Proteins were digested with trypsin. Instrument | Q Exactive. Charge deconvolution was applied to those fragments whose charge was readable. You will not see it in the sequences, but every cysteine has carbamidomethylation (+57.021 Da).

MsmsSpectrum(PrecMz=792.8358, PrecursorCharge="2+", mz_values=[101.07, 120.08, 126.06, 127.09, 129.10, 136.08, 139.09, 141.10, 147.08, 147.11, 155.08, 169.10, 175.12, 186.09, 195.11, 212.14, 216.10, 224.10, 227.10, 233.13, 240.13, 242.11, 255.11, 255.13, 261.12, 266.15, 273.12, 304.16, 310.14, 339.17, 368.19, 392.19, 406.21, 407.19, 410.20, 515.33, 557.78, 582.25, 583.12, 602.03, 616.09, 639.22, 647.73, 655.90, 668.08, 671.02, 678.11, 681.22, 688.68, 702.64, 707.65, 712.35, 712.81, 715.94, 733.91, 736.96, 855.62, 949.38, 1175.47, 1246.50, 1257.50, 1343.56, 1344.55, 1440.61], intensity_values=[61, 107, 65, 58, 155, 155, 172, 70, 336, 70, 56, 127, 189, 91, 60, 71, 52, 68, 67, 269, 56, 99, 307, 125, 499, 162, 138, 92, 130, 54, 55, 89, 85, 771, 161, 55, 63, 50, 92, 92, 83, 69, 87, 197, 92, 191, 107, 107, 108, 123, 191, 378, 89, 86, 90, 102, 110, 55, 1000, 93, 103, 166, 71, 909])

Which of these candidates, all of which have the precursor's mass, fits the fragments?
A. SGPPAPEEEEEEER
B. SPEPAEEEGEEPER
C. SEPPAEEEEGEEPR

Result: A, SGPPAPEEEEEEER.

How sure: 99%
What each peak is: y1 175.12, y2 304.16, y7 949.38, y9 1175.47, y10 1246.50, y11 1343.56, y12 1440.61, b3 242.11, b4 339.17, b5 410.20, b3-H2O 224.10, b5-H2O 392.19, internal PPA 266.15